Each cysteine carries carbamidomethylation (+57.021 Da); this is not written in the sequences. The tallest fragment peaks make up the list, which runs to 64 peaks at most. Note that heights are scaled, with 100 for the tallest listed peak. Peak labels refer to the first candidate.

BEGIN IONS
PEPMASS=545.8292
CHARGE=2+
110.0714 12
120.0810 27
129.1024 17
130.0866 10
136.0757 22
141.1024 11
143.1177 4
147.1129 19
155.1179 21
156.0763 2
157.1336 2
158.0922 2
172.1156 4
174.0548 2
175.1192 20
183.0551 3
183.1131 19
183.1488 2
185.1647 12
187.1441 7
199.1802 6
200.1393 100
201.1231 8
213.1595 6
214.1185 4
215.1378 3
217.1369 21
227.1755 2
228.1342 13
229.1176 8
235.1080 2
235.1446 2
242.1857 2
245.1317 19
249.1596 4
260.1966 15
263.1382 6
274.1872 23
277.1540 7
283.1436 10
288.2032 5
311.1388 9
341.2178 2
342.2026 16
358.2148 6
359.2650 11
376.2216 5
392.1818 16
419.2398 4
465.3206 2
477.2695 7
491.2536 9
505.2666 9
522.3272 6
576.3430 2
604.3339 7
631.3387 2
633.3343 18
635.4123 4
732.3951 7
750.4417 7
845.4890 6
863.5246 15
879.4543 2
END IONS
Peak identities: y1-H2O 129.10, y1-NH3 130.09, Y immonium 136.08, y1 147.11, a2 200.14, b2 228.13, y2-H2O 242.19, y2 260.20, b3 341.22, internal ILD 342.20, y3 359.27, internal LYV 376.22, internal DLY 392.18, internal DLYV 491.25, internal LDLY 505.27, y4 522.33, y5 635.41, b6 732.40, y6 750.44, y7 863.52
Best match: NILDLYVLK
Posterior probability: 0.99
Modified residues: none
Theoretical neutral mass: 1089.6434 Da
Mass error: +0.4 ppm
Bond coverage: 7 of 8
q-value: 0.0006
From protein: T-complex protein 1 subunit theta (LOC118276309, A0A2H1VHH7)
Position in protein: 496-504
Species: Spodoptera frugiperda
Observed mass: 1089.644 Da
Residues the ladder does not order: N1-I2

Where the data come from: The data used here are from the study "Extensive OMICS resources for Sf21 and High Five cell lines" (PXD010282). The study covers Spodoptera frugiperda and Trichoplusia ni. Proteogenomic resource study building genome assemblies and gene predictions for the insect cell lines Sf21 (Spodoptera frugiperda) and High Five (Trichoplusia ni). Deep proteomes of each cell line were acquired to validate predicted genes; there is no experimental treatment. Protease: trypsin. Processing: isotope clusters collapsed and converted to charge 1; other peaks left as measured.